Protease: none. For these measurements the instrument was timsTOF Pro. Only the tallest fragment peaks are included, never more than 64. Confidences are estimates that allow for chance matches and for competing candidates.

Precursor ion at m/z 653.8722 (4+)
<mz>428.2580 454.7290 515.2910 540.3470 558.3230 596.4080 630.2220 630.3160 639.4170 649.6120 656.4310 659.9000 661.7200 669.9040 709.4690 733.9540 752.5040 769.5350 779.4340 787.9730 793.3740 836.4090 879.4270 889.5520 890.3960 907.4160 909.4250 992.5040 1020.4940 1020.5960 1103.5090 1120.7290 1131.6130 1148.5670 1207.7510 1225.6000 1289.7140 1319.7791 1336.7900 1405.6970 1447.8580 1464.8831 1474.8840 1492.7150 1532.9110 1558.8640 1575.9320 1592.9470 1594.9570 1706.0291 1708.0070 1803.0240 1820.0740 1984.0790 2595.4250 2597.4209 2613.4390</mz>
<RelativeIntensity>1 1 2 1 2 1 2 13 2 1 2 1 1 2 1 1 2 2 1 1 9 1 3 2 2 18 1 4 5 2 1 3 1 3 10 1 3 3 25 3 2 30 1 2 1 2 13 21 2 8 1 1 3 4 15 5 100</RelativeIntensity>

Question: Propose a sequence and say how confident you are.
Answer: {"GRTLSDYNIQKESTLHLVLRLR": "99%"}

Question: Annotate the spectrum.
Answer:
y6	769.5350
y9	1120.7290
y10	1207.7510
y11	1336.7900
y12	1464.8831
y13	1592.9470
y14	1706.0291
y15	1820.0740
y16(3+)	661.7200
b4	428.2580
b5	515.2910
b6	630.3160
b7	793.3740
b8	907.4160
b9	1020.4940
b10	1148.5670
b12	1405.6970
b13	1492.7150
y4-17	540.3470
y5-17	639.4170
y6-17	752.5040
y7-17	889.5520
y11-17	1319.7791
y11-18(2+)	659.9000
y12-17	1447.8580
y13-17	1575.9320
y13-18(2+)	787.9730
y15-17	1803.0240
b8-17	890.3960
a8	879.4270
a9	992.5040
parent-17(4+)	649.6120

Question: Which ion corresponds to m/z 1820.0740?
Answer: The peak at m/z 1820.0740 belongs to y15, i.e. the last 15 residues (NIQKESTLHLVLRLR), charge 1+.

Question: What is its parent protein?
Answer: Ubiquitin-ribosomal protein eS31 fusion protein (Rps27a, P62983), residues 53 to 74 (not unique: other genes encoding it, 4).

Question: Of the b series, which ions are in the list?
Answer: b4, b5, b6, b7, b8, b9, b10, b12 and b13.